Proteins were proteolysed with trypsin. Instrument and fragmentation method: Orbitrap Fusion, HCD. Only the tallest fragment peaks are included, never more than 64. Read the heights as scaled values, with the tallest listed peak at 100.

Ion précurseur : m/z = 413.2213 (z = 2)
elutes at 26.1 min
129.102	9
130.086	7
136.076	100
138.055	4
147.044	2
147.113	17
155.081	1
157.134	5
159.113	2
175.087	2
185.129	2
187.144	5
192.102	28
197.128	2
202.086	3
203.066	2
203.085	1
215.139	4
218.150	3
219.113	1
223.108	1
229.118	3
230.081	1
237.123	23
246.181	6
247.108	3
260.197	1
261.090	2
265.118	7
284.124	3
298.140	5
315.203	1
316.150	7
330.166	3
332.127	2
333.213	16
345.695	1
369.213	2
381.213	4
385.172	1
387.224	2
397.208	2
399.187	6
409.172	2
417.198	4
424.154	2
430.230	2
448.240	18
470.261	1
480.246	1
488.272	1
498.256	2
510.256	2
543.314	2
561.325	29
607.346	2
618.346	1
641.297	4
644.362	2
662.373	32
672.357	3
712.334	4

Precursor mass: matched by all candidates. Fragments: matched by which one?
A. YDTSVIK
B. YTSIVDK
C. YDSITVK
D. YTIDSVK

Option D. Ion matches (b and y): 3 for A, 4 for B, 3 for C and 7 for D.

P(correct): 0.99
Fragment matches:
129.102	y1-H2O
130.086	y1-NH3
136.076	Y immonium
147.113	y1
187.144	TI-CO internal
197.128	TI-H2O internal
203.066	DS internal
215.139	TI internal
229.118	ID internal
237.123	a2
246.181	y2
247.108	b2-H2O
265.118	b2
298.140	IDS-H2O internal
315.203	y3-H2O
316.150	IDS internal
330.166	TID internal
333.213	y3
417.198	TIDS internal
430.230	y4-H2O
448.240	y4
543.314	y5-H2O
561.325	y5
644.362	y6-H2O
662.373	y6